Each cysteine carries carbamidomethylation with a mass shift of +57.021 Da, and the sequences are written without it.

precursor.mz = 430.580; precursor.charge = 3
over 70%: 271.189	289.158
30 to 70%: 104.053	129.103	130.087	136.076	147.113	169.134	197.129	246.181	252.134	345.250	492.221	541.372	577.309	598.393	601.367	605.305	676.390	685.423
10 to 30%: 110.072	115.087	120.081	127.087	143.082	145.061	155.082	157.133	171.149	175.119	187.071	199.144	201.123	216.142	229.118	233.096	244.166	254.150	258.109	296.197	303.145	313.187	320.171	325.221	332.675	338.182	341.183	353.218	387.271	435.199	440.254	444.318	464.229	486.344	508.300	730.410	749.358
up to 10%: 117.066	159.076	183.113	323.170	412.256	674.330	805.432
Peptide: YRN(deam)GLSGPVVVK [0.99]
Explained intensity: 49% | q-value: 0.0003 | From protein: Serine/threonine protein kinase (MXAN_7371, Q1CVU5) | Residues: 51-62 | Organism: Myxococcus xanthus
Annotation: 129.103 y1-H2O+; 130.087 y1-NH3+; 136.076 Imm-Y; 147.113 y1+; 246.181 y2+; 254.150 GPV internal; 271.189 y5++; 296.197 PVV internal; 303.145 b2-NH3+; 320.171 b2+; 341.183 SGPV internal; 345.250 y3+; 353.218 GPVV internal; 435.199 b3+; 444.318 y4+; 464.229 a4+; 492.221 b4+; 541.372 y5+; 577.309 a5+; 598.393 y6+; 605.305 b5+; 674.330 b6-H2O+; 685.423 y7+; 749.358 b7+

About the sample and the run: The sample derives from Myxococcus xanthus DK 1622. Recorded for this sample: strain: DK1622 derivative. Digested with trypsin. The instrument used was Q Exactive.